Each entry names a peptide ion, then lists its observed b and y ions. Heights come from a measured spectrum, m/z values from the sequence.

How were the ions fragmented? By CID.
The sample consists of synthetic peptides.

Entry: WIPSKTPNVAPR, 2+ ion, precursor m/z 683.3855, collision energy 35
272.17 5 y2
300.17 2 b2
327.19 1 y6 2+
343.21 1 y3
357.20 1 b6 2+
377.71 1 y7 2+
397.22 1 b3
405.73 1 b7 2+
441.76 1 y8 2+
442.28 1 y4
484.26 1 b4
485.28 1 y9 2+
512.28 1 b9 2+
533.80 100 y10 2+
556.32 1 y5
590.35 2 y11 2+
596.33 2 b11 2+
612.35 1 b5
653.37 14 y6
713.40 2 b6
754.42 9 y7
810.45 1 b7
882.52 1 y8
924.49 1 b8
969.55 1 y9
1023.56 1 b9
1066.60 18 y10
1094.60 1 b10
1179.68 1 y11
1191.65 2 b11

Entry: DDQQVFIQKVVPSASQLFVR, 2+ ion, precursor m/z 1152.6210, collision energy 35
359.12 1 b3
421.26 1 y3
487.18 3 b4
534.34 1 y4
552.31 1 y10 2+
586.25 6 b5
601.31 1 b10 2+
662.40 1 y5
665.90 1 y12 2+
699.37 1 b12 2+
733.32 7 b6
749.43 3 y6
778.41 1 b14 2+
786.47 1 y14 2+
820.47 2 y7
846.40 9 b7
860.00 3 y15 2+
885.95 1 b16 2+
907.50 3 y8
909.54 4 y16 2+
942.50 1 b17 2+
973.56 2 y17 2+
974.46 5 b8
1004.55 100 y9
1065.57 1 b19 2+
1102.55 3 b9
1103.62 50 y10
1201.62 20 b10
1202.69 42 y11
1300.69 26 b11
1330.78 22 y12
1397.74 1 b12
1458.84 24 y13
1484.77 1 b13
1555.81 1 b14
1571.93 11 y14
1642.84 1 b15
1719.00 11 y15
1770.90 1 b16
1818.06 2 y16
1883.99 1 b17
1946.12 1 y17

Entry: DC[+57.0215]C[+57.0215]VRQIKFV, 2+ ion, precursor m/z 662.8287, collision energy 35
265.15 8 y2
276.06 3 b2
346.14 1 b5 2+
393.25 8 y3
410.17 3 b6 2+
436.10 3 b3
445.28 1 y7 2+
466.71 3 b7 2+
506.33 2 y4
525.30 3 y8 2+
530.75 5 b8 2+
535.16 1 b4
604.29 100 b9 2+
605.32 48 y9 2+
634.39 2 y5
691.27 4 b5
790.49 5 y6
819.32 8 b6
889.56 2 y7
932.41 57 b7
1049.59 2 y8
1060.50 23 b8
1207.57 1 b9
1209.62 1 y9

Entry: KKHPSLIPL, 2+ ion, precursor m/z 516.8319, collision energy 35
229.15 76 y2
246.16 1 b4 2+
257.20 14 b2
289.67 1 b5 2+
342.24 4 y3
346.22 1 b6 2+
388.74 1 y7 2+
394.26 10 b3
402.76 12 b7 2+
451.28 26 b8 2+
452.78 4 y8 2+
455.32 1 y4
491.31 2 b4
542.35 1 y5
578.34 1 b5
639.41 10 y6
691.42 5 b6
776.47 20 y7
804.51 100 b7
901.56 1 b8
904.56 4 y8

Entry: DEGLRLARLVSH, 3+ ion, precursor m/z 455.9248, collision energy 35
156.08 21 y1
228.13 1 y4 2+
243.11 5 y2
245.08 4 b2
286.15 1 b5 2+
302.10 2 b3
306.18 1 y5 2+
341.70 4 y6 2+
342.18 4 y3
378.21 2 b7 2+
398.25 9 y7 2+
415.18 1 b4
476.30 1 y8 2+
512.80 5 b9 2+
532.84 2 y9 2+
561.35 31 y10 2+
562.33 24 b10 2+
571.28 3 b5
605.85 100 b11 2+
611.36 1 y5
625.87 3 y11 2+
682.40 2 y6
684.37 1 b6
755.40 3 b7
795.48 1 y7
911.51 1 b8
1024.59 1 b9

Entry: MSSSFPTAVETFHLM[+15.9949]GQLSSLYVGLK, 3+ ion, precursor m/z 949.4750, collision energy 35
306.11 4 b3
317.22 13 y3
393.14 3 b4
416.29 9 y4
490.29 2 y9 2+
540.21 56 b5
579.35 15 y5
637.27 8 b6
656.35 10 y12 2+
692.43 12 y6
712.89 13 y13 2+
738.31 19 b7
779.47 37 y7
809.35 17 b8
866.50 29 y8
905.48 45 y16 2+
908.42 26 b9
934.42 63 b17 2+
970.00 64 y17 2+
979.58 20 y9
990.96 14 b18 2+
1019.54 50 y18 2+
1055.06 41 y19 2+
1105.58 37 y20 2+
1107.64 6 y10
1134.54 9 b21 2+
1138.51 9 b11
1164.66 14 y11
1216.07 7 b22 2+
1265.60 32 b23 2+
1294.11 8 b24 2+
1314.67 100 y24 2+
1350.66 18 b25 2+
1422.64 4 b13
1424.78 8 y13
1535.72 4 b14
1561.84 6 y14
1708.91 6 y15
1939.00 3 y17

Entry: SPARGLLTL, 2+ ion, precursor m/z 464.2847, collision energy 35
132.10 1 y1
185.09 2 b2
206.62 1 b4 2+
233.15 53 y2
235.13 1 b5 2+
256.13 1 b3
291.67 1 b6 2+
346.23 16 y3
348.21 5 b7 2+
372.24 2 y7 2+
398.74 100 b8 2+
412.23 11 b4
420.77 9 y8 2+
459.32 1 y4
469.25 1 b5
516.34 2 y5
582.34 34 b6
672.44 3 y6
695.42 99 b7
743.48 7 y7
796.47 36 b8
840.53 1 y8

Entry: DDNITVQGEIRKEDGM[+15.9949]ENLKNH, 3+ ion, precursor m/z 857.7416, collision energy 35
256.15 1 y4 2+
270.12 3 y2
313.17 1 y5 2+
345.10 10 b3
398.21 2 y3
451.21 1 y7 2+
458.19 6 b4
479.72 2 y8 2+
511.30 1 y4
537.24 1 y9 2+
559.24 4 b5
601.76 1 y10 2+
621.31 1 b11 2+
625.34 4 y5
658.30 4 b6
665.81 2 y11 2+
685.36 1 b12 2+
743.86 5 y12 2+
749.88 11 b13 2+
754.38 6 y6
786.36 3 b7
800.40 21 y13 2+
807.39 70 b14 2+
843.38 3 b8
864.92 1 y14 2+
893.43 22 y15 2+
901.42 1 y7
909.42 1 b16 2+
957.46 25 y16 2+
958.44 34 y8
972.43 3 b9
973.94 4 b17 2+
1006.99 34 y17 2+
1030.96 5 b18 2+
1057.52 100 y18 2+
1073.47 7 y9
1085.51 2 b10
1087.51 5 b19 2+
1114.06 11 y19 2+
1151.55 39 b20 2+
1171.08 4 y20 2+
1202.51 2 y10
1208.57 24 b21 2+
1228.60 1 y21 2+
1241.61 2 b11
1330.61 1 y11
1369.71 1 b12
1486.71 1 y12
1498.75 1 b13
1599.79 1 y13
1613.78 3 b14
1670.80 1 b15
1728.83 1 y14
1785.85 1 y15
1817.83 1 b16
1946.88 1 b17